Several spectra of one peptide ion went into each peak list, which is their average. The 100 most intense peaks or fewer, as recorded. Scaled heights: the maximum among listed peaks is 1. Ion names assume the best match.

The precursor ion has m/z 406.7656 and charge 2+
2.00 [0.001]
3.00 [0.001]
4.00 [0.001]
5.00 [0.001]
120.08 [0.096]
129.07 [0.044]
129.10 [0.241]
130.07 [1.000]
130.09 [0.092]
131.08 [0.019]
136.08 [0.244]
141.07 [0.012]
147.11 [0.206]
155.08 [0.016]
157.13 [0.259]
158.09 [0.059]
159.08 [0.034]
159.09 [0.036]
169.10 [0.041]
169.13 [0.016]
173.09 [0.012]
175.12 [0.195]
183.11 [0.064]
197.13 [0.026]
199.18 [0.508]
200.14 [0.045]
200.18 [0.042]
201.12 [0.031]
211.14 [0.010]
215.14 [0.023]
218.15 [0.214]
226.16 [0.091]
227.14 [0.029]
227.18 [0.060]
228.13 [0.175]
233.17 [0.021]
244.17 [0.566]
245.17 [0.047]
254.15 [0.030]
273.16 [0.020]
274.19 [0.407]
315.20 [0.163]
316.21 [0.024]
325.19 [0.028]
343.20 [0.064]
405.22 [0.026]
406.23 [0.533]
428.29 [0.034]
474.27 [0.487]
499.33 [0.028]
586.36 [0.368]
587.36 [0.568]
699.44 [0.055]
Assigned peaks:
* 147.11 = y1
* 244.17 = y2
* 315.20 = y3
* 428.29 = y4
* 499.33 = y5
* 586.36 = y6
* 699.44 = y7
* 227.18 = b2
* 129.10 = y1-H2O
* 130.09 = y1-NH3
* 226.16 = y2-H2O
* 227.14 = y2-NH3
* 199.18 = a2
* 343.20 = int SAIA
* 200.18 = a2+i
* 245.17 = y2+i
* 316.21 = y3+i
Peptide: LISAIAPK - 0.99
Molecular formula: C38H69N9O10
Order not fixed by the main ion series: none

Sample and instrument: Taxon: Escherichia coli. Note that fragmentation was by HCD.